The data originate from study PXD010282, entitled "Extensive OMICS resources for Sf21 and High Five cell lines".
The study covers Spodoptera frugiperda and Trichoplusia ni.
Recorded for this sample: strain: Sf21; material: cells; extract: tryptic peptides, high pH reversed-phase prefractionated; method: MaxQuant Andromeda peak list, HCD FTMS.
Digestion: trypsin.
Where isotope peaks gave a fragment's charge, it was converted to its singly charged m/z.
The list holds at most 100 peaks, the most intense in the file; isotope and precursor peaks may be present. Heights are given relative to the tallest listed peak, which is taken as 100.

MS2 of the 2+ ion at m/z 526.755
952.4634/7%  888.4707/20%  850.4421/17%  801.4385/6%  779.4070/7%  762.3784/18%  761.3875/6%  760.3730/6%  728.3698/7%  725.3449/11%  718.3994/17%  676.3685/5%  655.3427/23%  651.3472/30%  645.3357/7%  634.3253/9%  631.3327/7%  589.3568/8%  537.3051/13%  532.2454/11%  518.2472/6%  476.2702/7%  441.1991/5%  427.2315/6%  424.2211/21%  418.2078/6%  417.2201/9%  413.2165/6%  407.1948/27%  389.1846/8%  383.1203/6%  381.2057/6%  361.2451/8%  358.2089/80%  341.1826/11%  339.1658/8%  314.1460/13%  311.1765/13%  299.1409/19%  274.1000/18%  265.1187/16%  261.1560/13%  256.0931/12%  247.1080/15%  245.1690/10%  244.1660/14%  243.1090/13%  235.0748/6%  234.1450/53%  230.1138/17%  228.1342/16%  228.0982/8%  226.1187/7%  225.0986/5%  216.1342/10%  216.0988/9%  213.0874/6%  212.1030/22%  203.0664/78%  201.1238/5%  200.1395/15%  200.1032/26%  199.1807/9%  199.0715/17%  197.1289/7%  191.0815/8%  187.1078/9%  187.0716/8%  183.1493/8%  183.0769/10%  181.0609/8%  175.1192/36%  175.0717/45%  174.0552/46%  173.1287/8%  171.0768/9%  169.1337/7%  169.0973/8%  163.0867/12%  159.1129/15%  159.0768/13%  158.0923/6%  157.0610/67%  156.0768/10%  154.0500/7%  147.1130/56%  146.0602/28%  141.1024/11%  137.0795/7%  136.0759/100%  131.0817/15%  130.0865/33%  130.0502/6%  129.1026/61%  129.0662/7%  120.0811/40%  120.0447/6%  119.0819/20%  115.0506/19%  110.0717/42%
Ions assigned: y1 (147.1130), y2 (234.1450), y3 (424.2211), y4 (537.3051), y5 (651.3472), y6 (779.4070), y7 (850.4421), b2 (203.0664), b3 (274.1000), y1-H2O (129.1026), y1-NH3 (130.0865), y2-H2O (216.1342), y3-NH3 (407.1948), y5-NH3 (634.3253), y6-H2O (761.3875), y6-NH3 (762.3784), b3-H2O (256.0931), a2 (175.0717), internal AQN (314.1460), internal NLW[Trp->Kynurenin] (418.2078), internal AQNL (427.2315)
Best match: SDAQNLW[Trp->Kynurenin]SK (prob. 0.90)
Mods: oxidation to kynurenine on W7
Molecular formula: C44H69N13O17
Calculated mass: 1051.4934 Da
Matched intensity: 31%
Backbone bonds with an ion: 7 of 8
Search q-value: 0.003
Protein match: Cytochrome b-c1 complex subunit 6 (LOC118274527, A0A2H1V8E7)
Position in protein: 35-43
Organism: Spodoptera frugiperda
Measured neutral mass: 1051.495 Da
Order not shown by the fragments: S1-D2